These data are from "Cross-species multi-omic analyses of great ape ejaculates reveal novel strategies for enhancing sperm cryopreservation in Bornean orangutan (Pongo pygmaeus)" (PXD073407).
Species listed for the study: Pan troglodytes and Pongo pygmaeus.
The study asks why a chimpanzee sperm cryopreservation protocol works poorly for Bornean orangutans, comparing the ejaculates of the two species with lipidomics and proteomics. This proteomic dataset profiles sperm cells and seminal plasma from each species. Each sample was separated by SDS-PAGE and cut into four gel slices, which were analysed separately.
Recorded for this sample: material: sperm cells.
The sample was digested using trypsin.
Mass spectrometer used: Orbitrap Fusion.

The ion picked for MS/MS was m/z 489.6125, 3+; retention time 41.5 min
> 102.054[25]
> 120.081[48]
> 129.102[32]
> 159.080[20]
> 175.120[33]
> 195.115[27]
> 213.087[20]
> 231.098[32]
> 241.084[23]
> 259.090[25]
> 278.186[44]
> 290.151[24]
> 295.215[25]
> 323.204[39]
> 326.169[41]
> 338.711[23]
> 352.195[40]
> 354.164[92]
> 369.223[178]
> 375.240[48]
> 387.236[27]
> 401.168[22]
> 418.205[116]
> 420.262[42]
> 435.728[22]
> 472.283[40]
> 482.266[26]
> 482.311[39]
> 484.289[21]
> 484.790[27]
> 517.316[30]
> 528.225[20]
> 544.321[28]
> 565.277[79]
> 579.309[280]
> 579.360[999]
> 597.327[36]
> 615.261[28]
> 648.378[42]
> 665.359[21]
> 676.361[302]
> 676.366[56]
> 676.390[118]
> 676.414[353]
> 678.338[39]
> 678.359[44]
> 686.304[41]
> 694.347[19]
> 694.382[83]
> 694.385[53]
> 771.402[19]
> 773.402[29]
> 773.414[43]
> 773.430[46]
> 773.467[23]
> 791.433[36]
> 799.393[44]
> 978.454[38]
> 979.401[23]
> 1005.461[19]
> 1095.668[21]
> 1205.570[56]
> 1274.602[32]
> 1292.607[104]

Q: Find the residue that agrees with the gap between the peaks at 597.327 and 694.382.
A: Peak-to-peak difference 97.055; matches proline (P), residue mass 97.053.

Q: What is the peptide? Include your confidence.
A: EEIKPPPPPLPPR
Confidence: 0.99

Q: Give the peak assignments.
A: 175.120: y1, 369.223: y3, 482.311: y4, 579.360: y5, 676.414: y6, 338.711: y6^2, 773.467: y7, 387.236: y7^2, 484.289: y9^2, 1095.668: y10, 259.090: b2, 597.327: b5, 694.382: b6, 791.433: b7, 352.195: y3-NH3, 241.084: b2-H2O, 354.164: b3-H2O, 482.266: b4-H2O, 579.309: b5-H2O, 676.366: b6-H2O, 773.414: b7-H2O, 102.054: a1, 231.098: a2, 195.115: internal-PP, 420.262: internal-KPPP